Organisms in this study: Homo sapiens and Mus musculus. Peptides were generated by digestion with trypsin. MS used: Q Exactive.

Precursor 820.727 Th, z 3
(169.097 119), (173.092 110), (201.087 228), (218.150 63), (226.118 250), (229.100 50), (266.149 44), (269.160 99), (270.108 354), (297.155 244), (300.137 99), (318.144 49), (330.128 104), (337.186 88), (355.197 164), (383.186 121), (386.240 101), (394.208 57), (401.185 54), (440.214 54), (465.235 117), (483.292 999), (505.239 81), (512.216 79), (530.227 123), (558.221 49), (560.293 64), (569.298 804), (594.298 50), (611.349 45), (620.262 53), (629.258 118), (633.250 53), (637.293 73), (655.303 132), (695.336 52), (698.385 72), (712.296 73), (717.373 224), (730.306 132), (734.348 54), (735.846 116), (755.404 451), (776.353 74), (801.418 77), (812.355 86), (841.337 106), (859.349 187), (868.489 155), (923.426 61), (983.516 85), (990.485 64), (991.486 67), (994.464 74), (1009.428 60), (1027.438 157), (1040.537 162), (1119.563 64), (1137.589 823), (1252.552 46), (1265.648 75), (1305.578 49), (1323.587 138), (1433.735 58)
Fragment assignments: 218.150 y2; 386.240 y4; 483.292 y5; 611.349 y6; 698.385 y7; 755.404 y8; 868.489 y9; 983.516 y10; 1040.537 y11; 1137.589 y12; 569.298 y12²⁺; 1265.648 y14; 1433.735 y16; 717.373 y16²⁺; 801.418 y18²⁺; 201.087 b2; 330.128 b3; 558.221 b5; 629.258 b6; 730.306 b7; 859.349 b8; 1027.438 b10; 1252.552 b13; 1323.587 b14; 560.293 y12-H2O²⁺; 712.296 b7-H2O; 841.337 b8-H2O; 1009.428 b10-H2O; 1305.578 b14-H2O; 173.092 a2; 530.227 a5; 169.097 int. PA; 226.118 int. QP; 229.100 int. PM; 266.149 int. PAP; 270.108 int. PGD; 297.155 int. APAG; 300.137 int. PMA; 337.186 int. PAPA; 394.208 int. QPPA; 401.185 int. PMAT; 440.214 int. PGDLG
ID: AEEPMATEPAPAGAPGDLGSQPPAAK 99%
Modified residues: none
Calculated monoisotopic mass: 2459.1639 Da
Bonds covered: 19 of 25
From protein: Clustered mitochondria protein homolog (CLUH, O75153)
Location: 1276-1301
Organism: Homo sapiens
Order not fixed by the main ion series: A1-E2, P4-M5, P9-A10, P11-A12, P23-A24, A25-K26